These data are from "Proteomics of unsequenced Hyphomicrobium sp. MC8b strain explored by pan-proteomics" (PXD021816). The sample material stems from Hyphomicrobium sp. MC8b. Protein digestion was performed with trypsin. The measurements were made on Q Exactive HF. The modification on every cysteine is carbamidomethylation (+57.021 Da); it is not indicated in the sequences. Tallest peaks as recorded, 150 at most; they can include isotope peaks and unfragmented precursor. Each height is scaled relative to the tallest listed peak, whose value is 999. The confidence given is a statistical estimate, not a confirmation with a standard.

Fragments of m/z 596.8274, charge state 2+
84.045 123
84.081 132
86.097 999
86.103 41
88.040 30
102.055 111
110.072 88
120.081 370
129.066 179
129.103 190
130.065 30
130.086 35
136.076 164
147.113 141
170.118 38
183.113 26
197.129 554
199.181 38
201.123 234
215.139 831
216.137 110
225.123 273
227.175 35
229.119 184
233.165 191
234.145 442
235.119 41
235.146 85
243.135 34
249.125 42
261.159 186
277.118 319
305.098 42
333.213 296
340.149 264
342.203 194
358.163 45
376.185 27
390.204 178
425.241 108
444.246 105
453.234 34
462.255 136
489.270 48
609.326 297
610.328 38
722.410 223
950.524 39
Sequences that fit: {"EIDLLFDVTK": "secure, 99%"}
Mods: none
Molecular formula: C55H89N11O18
Theoretical neutral mass: 1191.6387 Da
Error: +1.3 ppm
Matched intensity: 67%
Bond coverage: 6 of 9
Order not fixed by the main ion series: E1-I2, D7-T9
Peaks accounted for:
84.045  imm(E-18)
84.081  imm(K-17)
86.097  imm(L/I)
88.040  imm(D)
102.055  a1
120.081  imm(F)
129.103  y1-18
130.086  y1-17
147.113  y1
183.113  internal-VT-18
199.181  internal-LL-28
201.123  internal-VT
215.139  a2
225.123  b2-18
227.175  internal-LL
229.119  internal-ID
233.165  internal-LF-28
243.135  b2
261.159  internal-LF
340.149  b3-18
342.203  internal-IDL
358.163  b3
376.185  internal-LFD
444.246  y4-18
453.234  b4-18
462.255  y4
489.270  internal-DLLF
609.326  y5
610.328  y5 M+1
722.410  y6
950.524  y8